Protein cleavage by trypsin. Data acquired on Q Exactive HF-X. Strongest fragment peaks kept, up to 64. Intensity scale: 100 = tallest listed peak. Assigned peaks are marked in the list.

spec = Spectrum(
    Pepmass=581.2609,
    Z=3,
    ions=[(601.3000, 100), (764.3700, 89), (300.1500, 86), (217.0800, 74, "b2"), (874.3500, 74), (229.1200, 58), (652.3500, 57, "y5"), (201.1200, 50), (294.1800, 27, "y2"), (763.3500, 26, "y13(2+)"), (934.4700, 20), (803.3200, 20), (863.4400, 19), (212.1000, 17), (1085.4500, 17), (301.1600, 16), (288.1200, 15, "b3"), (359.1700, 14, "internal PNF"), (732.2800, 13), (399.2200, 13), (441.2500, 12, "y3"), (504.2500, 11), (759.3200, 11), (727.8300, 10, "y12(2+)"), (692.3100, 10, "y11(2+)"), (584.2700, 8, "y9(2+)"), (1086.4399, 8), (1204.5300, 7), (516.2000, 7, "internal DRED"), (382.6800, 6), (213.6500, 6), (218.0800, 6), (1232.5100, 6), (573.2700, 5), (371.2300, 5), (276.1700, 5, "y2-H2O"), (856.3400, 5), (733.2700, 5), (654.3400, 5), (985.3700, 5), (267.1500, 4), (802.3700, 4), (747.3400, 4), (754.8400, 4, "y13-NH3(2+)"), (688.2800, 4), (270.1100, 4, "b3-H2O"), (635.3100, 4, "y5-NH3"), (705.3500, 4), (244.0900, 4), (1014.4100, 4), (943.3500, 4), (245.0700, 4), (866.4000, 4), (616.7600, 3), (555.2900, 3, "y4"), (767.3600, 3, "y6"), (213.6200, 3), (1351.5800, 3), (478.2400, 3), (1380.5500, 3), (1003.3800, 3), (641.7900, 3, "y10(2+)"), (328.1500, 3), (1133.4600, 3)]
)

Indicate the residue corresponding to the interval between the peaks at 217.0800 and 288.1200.
Spacing 71.0400 -> alanine (A), residue mass 71.0371.

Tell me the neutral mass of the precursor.
1740.761 Da, the result of (m/z minus 1.00728) times 3.

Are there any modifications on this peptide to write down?
No.

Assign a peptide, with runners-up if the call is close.
1. SEAATDREDDPNFFK 99%

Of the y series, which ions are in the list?
y2, y3, y4, y5, y6, y9, y10, y11, y12 and y13.

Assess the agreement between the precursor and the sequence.
The calculated m/z equals 581.2603; accordingly, the error equals +1.0 ppm.

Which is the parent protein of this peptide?
Glutamate dehydrogenase 1, mitochondrial (Glud1, P10860), residues 54 to 68.